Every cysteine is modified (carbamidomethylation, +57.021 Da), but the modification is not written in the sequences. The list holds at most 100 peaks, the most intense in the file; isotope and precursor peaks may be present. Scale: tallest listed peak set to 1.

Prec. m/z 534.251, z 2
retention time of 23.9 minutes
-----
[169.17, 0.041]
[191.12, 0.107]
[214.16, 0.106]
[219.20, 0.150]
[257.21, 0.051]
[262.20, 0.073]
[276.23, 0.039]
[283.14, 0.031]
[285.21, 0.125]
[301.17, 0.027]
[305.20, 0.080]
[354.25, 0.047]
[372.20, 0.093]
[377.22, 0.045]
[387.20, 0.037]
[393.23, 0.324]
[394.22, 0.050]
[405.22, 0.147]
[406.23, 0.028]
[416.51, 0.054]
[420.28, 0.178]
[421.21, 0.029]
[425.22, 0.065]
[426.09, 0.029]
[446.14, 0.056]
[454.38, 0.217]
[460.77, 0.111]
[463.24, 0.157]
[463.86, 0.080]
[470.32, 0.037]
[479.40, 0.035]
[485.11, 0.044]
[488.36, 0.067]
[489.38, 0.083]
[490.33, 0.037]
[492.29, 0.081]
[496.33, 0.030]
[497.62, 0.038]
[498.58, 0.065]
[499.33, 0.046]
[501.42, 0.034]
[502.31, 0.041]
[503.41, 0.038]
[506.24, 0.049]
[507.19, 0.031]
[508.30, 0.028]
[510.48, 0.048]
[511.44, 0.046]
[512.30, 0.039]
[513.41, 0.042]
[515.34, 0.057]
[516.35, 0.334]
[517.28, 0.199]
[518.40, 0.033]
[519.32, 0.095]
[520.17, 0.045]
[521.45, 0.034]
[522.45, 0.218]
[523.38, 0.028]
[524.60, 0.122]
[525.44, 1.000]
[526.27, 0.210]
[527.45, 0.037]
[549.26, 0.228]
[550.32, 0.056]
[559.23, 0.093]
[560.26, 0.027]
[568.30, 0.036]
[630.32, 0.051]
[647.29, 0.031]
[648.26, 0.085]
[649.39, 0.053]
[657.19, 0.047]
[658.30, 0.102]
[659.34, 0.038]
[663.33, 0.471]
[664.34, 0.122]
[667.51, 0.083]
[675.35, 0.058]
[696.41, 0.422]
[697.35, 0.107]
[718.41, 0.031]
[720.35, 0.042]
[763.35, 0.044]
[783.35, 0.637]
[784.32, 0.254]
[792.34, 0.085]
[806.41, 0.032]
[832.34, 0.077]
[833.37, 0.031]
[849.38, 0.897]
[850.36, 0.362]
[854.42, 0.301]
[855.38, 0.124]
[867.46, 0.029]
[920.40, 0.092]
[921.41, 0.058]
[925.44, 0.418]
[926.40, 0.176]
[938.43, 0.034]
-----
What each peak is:
191.12: a2
219.20: b2
262.20: y2
276.23: b3
377.22: a4
387.20: b4-H2O
393.23: y3
394.22: y3 13C
405.22: b4
406.23: b4 13C
460.77: y9++
492.29: y4
519.32: b5
525.44: precursor-H2O++
549.26: y5
550.32: y5 13C
559.23: b6-NH3
560.26: b6-NH3 13C
658.30: b7-NH3
659.34: b7-NH3 13C
663.33: y6
664.34: y6 13C
675.35: b7
792.34: y7
806.41: b8
832.34: y8-NH3
833.37: y8-NH3 13C
849.38: y8
850.36: y8 13C
920.40: y9
921.41: y9 13C
Best candidate: FAGENGVMSR
Estimated probability: 0.99
Chemical formula: C44H70N14O15S; Matched intensity: 43%; Backbone bonds with an ion: 8 of 9; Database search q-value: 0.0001; From protein: Uncharacterized protein (CHLRE_11g467400v5, A0A2K3D818); Location: 409-418; Organism: Chlamydomonas reinhardtii

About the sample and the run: Biological source: Chlamydomonas reinhardtii. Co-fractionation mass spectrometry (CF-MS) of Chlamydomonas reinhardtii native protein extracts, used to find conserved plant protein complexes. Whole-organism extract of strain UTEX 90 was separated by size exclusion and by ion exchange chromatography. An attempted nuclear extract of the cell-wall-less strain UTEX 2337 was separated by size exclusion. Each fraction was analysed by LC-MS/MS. Recorded for this sample: run type: fraction series; material: whole cells; fraction: 50. Cleavage enzyme: trypsin. The data were collected using CID fragmentation. Fragments were measured at unit resolution, so match them within 0.5 m/z.